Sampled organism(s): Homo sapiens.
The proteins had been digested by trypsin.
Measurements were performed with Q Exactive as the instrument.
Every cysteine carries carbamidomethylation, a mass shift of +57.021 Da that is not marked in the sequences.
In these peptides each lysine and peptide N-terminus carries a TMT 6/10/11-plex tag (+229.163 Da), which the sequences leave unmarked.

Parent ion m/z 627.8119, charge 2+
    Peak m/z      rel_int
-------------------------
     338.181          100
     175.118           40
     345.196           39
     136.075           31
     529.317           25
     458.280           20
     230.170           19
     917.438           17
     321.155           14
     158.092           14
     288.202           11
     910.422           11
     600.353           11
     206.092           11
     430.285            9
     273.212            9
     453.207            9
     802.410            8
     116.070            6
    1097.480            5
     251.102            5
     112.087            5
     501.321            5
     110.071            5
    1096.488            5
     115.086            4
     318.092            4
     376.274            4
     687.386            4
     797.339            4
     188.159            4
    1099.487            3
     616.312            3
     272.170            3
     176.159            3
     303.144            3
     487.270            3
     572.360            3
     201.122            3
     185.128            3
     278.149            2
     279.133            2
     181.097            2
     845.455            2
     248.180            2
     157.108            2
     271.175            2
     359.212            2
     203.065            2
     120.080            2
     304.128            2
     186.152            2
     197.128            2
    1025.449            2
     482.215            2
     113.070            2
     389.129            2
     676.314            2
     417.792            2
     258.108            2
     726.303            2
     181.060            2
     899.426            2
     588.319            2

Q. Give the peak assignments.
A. [(112.087, "immonium R-NH3"), (136.075, "immonium Y"), (157.108, "y(1)-H2O"), (158.092, "y(1)-NH3"), (175.118, "y(1)"), (185.128, "int(LA)"), (203.065, "int(SD)"), (230.170, "intact tag"), (318.092, "int(SDD)"), (321.155, "y(2)-NH3"), (338.181, "y(2)"), (345.196, "b(1)"), (389.129, "int(ASDD)"), (430.285, "a(2)"), (453.207, "y(3)"), (458.280, "b(2)"), (501.321, "a(3)"), (529.317, "b(3)"), (572.360, "a(4)"), (600.353, "b(4)"), (687.386, "b(5)"), (726.303, "y(6)"), (797.339, "y(7)"), (802.410, "b(6)"), (899.426, "b(7)-H2O"), (910.422, "y(8)"), (917.438, "b(7)")]

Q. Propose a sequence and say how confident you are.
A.
1) DLAASDDYR 0.99

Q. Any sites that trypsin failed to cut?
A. Count: 0.

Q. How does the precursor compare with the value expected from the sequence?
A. Using the theoretical m/z of 627.8118, one obtains an error of +0.1 ppm.

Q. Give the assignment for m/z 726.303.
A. The peak at m/z 726.303 comes from y(6), that is, the last 6 residues (ASDDYR), charge 1+.